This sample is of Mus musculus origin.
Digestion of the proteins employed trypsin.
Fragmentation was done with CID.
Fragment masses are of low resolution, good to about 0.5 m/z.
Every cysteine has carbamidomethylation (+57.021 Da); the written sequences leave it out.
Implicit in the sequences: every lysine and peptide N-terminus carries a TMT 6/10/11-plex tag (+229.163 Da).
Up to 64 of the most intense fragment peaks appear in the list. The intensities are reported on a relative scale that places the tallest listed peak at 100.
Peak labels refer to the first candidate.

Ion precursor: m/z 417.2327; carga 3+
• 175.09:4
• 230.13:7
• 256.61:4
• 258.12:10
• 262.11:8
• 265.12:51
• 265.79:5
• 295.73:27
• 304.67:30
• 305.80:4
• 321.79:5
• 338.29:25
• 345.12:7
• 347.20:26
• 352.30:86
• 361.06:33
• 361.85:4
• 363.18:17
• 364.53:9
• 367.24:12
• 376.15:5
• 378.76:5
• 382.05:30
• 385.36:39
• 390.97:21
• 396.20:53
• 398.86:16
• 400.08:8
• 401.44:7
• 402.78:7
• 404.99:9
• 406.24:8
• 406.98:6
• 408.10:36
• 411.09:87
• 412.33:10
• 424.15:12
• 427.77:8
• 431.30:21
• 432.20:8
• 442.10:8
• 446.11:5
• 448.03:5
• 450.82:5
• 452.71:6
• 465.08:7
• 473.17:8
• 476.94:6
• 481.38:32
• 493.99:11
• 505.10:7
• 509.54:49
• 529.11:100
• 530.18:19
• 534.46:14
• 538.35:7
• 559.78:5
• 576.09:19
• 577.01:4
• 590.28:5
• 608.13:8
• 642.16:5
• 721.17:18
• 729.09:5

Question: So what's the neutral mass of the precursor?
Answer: Computed: 1248.676 Da. Method: (m/z − 1.00728) × 3.

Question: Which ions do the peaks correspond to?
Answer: y1 (175.09); y4++ (265.12); b4-H2O++ (295.73); b4++ (304.67); y5++ (321.79); b5-H2O++ (352.30); b5++ (361.06); b1 (367.24); a2 (396.20); precursor-H2O+++ (411.09); b2 (424.15); y8++ (442.10); y4 (529.11); y4 isotope (530.18); b8++ (538.35); b4 (608.13); y5 (642.16); b5 (721.17)

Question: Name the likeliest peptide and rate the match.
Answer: HGPSLPQER 0.95

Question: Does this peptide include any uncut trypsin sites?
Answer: No.

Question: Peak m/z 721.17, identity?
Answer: Peak m/z 721.17 -> b5: the first 5 residues (HGPSL), charge 1+.